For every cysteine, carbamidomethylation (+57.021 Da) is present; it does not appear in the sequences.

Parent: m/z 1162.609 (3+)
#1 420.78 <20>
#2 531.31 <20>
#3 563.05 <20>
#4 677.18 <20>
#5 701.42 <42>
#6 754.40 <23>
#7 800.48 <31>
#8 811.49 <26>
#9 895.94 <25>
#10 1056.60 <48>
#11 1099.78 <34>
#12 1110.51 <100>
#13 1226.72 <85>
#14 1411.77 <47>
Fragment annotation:
* 531.31 = y5
* 701.42 = y7
* 800.48 = y8
* 1056.60 = y11
* 1226.72 = y13
* 1411.77 = y15
* 1110.51 = b10
Proposed peptides: {"TPGHPENFETPGIEVTTGPLGQGIANAVGLALAEK": 0.60, "anything else": 0.40}

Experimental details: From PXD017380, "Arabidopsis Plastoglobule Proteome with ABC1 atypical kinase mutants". Organism: Arabidopsis thaliana. The sample: strain: Col-0; time: 2.5 weeks growth; medium: soil, 16 hour photoperiod. Digestion of the proteins employed trypsin. The experiment used Q Exactive as its mass spectrometer.